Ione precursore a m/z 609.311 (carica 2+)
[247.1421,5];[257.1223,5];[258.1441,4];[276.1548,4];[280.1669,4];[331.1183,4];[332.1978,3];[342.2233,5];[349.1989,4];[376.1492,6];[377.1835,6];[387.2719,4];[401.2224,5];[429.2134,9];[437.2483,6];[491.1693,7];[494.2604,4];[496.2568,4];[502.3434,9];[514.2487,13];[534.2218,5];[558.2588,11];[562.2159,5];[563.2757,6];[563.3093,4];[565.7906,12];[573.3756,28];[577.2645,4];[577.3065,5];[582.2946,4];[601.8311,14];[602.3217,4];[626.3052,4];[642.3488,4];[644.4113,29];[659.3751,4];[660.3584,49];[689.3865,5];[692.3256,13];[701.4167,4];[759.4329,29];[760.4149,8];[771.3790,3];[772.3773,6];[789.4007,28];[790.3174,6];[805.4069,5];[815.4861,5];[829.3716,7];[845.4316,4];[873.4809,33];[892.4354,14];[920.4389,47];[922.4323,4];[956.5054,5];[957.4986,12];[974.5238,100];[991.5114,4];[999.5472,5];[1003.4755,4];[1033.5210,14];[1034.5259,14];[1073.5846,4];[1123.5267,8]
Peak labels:
* 276.1548 = y(2) +EK
* 563.3093 = y(5) +SSI
* 660.3584 = y(6) +P
* 789.4007 = y(7) +E
* 920.4389 = y(8) +M
* 1033.5210 = y(9) +L
* 565.7906 = y(10)++ +P
* 429.2134 = b(4)
* 558.2588 = b(5) +E
* 829.3716 = b(8) +PSS
* 258.1441 = y(2)-H2O
* 642.3488 = y(6)-H2O
* 771.3790 = y(7)-H2O
* 772.3773 = y(7)-NH3
* 280.1669 = b(3)-H2O
* 401.2224 = a(4)
* 514.2487 = int. PSSIE
* 1034.5259 = y(9) isotope
Plausible peptides:
* SPLMEPSSIEK: 0.99
PTMs: none | Chemical formula: C52H88N12O19S | Backbone bonds with an ion: 8 of 10 | Protein: Proteasome subunit alpha type-5 (PSMA5, P28066) | Location: 56-66 | Neutral mass: 1216.607 Da

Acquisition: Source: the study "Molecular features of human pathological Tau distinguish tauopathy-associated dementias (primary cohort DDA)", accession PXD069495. Sample organism: Homo sapiens. The sample: material: cerebral cortex; clinical group: chronic traumatic encephalopathy; extract: sarkosyl-insoluble fraction. Proteolysis was carried out with trypsin. Note that the instrument was timsTOF Pro.